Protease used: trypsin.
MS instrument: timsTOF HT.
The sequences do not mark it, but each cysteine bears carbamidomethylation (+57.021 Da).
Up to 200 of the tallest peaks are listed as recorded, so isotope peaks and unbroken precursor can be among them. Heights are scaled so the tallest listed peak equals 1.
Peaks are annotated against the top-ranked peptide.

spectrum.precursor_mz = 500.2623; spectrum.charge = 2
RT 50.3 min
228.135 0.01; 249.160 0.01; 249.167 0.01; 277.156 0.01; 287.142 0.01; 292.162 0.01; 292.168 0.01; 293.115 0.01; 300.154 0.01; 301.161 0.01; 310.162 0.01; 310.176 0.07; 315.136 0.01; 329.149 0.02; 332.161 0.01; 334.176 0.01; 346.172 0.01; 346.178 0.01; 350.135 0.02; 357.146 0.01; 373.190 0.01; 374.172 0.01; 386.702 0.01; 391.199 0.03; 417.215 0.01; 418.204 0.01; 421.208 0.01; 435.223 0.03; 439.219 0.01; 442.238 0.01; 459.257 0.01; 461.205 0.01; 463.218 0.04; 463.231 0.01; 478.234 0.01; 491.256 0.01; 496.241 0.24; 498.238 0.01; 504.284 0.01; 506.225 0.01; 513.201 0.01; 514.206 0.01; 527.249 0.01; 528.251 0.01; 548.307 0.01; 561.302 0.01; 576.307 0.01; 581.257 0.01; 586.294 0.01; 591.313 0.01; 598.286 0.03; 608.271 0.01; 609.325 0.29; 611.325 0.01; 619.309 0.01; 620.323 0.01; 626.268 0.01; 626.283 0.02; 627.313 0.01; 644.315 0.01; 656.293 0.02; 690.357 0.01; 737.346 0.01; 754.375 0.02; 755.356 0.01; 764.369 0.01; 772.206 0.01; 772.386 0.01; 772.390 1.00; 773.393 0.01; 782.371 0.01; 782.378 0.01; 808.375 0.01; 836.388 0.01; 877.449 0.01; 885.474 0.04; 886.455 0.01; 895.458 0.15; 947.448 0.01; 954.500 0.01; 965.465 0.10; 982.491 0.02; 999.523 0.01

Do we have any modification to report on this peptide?
No modification to report.

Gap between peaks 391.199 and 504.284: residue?
The peaks are 113.085 apart, matching leucine or isoleucine (L/I) with residue mass 113.084.

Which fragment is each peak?
310.18 [y(2)] | 439.22 [y(3)] | 496.24 [y(4)] | 609.33 [y(5)] | 772.39 [y(6)] | 386.70 [y(6)^2] | 885.47 [y(7)] | 228.14 [b(2)] | 391.20 [b(3)] | 504.28 [b(4)] | 561.30 [b(5)] | 292.17 [y(2)-H2O] | 421.21 [y(3)-H2O] | 478.23 [y(4)-H2O] | 591.31 [y(5)-H2O] | 754.38 [y(6)-H2O] | 755.36 [y(6)-NH3] | 373.19 [b(3)-H2O] | 374.17 [b(3)-NH3] | 836.39 [b(7)-NH3] | 491.26 [precursor-H2O^2] | 249.16 [IY-CO internal] | 277.16 [IY internal] | 293.12 [EY internal] | 300.15 [LGE internal] | 334.18 [YLG internal] | 350.14 [GEY internal] | 463.22 [YLGE internal] | 773.39 [y(6)+i]

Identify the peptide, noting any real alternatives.
NIYLGEYK - 99%

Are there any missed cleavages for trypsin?
The peptide contains none.

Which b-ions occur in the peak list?
b2, b3, b4 and b5.